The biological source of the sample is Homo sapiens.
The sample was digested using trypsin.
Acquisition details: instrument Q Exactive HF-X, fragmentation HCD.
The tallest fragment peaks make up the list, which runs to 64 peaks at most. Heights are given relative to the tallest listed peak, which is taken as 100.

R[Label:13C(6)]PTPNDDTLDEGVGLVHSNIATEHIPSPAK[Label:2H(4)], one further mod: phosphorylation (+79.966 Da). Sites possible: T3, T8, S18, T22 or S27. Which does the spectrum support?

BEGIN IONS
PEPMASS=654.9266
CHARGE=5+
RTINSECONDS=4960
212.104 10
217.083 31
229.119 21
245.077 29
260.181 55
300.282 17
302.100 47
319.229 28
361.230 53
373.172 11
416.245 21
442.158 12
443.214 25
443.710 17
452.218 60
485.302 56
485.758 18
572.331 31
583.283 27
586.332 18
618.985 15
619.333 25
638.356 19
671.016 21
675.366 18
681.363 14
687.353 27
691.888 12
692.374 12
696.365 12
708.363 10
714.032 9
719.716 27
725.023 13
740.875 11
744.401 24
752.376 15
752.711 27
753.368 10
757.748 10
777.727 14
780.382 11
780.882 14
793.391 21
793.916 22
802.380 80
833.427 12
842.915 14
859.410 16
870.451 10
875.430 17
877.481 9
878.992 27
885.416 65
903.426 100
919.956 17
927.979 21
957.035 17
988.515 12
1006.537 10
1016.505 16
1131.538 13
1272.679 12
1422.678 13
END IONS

The modification sits at S27, so the peptide is R[Label:13C(6)]PTPNDDTLDEGVGLVHSNIATEHIPS[Phospho]PAK[Label:2H(4)]. The ions y5 at 583.283, y6 at 696.365 and y7 at 833.427 fit S27 and not T22. When tested against y5 at 583.283, y6 at 696.365 and y7 at 833.427, the placement at S27 holds and the placement at S18 does not. It is S27, and not T8, that fits b8++ at 452.218, y5 at 583.283 and b8 at 903.426.

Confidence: very high, 99%
Matched peaks: [(903.426, "b8"), (802.380, "b7"), (885.416, "b8-H2O"), (452.218, "b8++"), (485.302, "y5-H3PO4"), (260.181, "b2"), (361.230, "b3"), (302.100, "internal DEG"), (217.083, "internal DT"), (572.331, "b5"), (245.077, "internal DE"), (319.229, "y3"), (878.992, "y17-H3PO4++"), (687.353, "b6"), (583.283, "y5"), (752.711, "y21+++ M+1"), (443.214, "b8-H2O++"), (744.401, "y14-H3PO4++"), (229.119, "internal LD"), (793.391, "y14++"), (671.016, "y19+++"), (927.979, "y17++"), (957.035, "y19-H3PO4++"), (443.710, "b8-NH3++"), (875.430, "a8"), (1016.505, "b9"), (752.376, "y21+++"), (618.985, "y17+++"), (842.915, "y15++"), (1131.538, "b10"), (988.515, "a9"), (442.158, "internal PNDD"), (696.365, "y6"), (833.427, "y7"), (212.104, "internal PN"), (714.032, "y20+++")]